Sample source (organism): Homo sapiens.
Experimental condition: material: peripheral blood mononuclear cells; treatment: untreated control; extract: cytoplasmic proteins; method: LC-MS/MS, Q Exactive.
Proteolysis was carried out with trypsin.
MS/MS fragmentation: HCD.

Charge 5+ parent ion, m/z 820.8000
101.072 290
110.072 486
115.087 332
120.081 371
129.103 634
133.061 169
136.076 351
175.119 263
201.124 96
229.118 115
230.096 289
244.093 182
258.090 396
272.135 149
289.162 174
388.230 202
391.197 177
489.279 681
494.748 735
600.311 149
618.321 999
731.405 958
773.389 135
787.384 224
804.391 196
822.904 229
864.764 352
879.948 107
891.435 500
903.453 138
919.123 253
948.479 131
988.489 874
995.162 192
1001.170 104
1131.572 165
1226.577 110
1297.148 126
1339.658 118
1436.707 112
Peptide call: KFDLGQDVIDFTGHALALYRTDDYLDQ[+0.9840]PC[+57.0215]LETVNR - 65% or KFDLGQDVIDFTGHALALYRTDDYLDQPC[+57.0215]LETVNR at M+1 - 35%
Either deamidation, or the instrument picked a heavier isotope.
Protein's organism: Homo sapiens
Assigned peaks, taking the likeliest candidate: 175.119 = y1, 289.162 = y2, 388.230 = y3, 489.279 = y4, 618.321 = y5, 731.405 = y6, 891.435 = y7, 988.489 = y8, 494.748 = y8++, 391.197 = b3, 804.391 = b7, 903.453 = b8, 1131.572 = b10, 1436.707 = b13, 787.384 = b14++, 822.904 = b15++, 864.764 = b23+++, 919.123 = b24+++, 995.162 = b26+++, 272.135 = y2-NH3, 600.311 = y5-H2O, 201.124 = internal-TV, 229.118 = internal-DL, 230.096 = internal-PC[+57.0215]-CO, 244.093 = internal-QD, 258.090 = internal-PC[+57.0215], 101.072 = immonium Q, 110.072 = immonium H, 120.081 = immonium F, 136.076 = immonium Y